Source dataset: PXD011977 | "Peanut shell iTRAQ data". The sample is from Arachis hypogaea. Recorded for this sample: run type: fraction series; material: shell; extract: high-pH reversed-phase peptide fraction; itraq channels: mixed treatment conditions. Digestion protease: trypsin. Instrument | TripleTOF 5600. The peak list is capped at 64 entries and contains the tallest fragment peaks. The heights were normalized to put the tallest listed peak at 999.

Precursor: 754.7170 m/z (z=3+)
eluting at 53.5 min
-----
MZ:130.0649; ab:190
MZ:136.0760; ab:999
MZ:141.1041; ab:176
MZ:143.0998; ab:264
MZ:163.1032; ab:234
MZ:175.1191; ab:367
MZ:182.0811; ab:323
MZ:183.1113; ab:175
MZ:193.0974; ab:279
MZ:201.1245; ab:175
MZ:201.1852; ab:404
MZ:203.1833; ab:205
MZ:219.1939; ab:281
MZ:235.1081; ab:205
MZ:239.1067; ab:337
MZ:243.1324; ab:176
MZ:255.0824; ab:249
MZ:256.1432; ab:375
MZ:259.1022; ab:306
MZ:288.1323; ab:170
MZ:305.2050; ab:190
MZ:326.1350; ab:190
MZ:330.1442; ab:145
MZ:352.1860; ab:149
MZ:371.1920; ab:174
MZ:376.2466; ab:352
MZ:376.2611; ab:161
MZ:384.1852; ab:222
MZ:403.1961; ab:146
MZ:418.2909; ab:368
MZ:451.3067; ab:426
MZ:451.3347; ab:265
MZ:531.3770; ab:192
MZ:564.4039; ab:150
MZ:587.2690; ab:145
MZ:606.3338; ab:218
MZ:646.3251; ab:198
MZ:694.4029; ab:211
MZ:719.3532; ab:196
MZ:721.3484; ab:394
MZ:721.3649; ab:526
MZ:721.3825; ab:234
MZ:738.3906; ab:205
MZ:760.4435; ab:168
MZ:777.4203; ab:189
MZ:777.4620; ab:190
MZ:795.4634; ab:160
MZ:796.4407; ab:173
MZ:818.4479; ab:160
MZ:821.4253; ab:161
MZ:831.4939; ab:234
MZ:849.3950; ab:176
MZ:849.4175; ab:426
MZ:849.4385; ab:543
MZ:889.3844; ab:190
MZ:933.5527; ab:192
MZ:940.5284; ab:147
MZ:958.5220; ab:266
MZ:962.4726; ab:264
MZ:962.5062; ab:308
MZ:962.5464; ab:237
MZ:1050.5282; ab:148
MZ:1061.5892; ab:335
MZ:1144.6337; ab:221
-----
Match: [iTRAQ8plex]-ATEDQLVTPWSFSVASGY, probability 99%
PTMs: an iTRAQ 8-plex tag on the N-terminus; Precursor error: +5.9 ppm; Explained intensity: 27%; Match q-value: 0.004
Matched peaks:
  136.0760 Y immonium
  182.0811 y1
  239.1067 y2
  326.1350 y3
  376.2466 b1
  606.3338 b3
  721.3649 b4
  821.4253 a5
  849.4175 b5
  962.5062 b6
  1061.5892 b7
  1144.6337 b8-18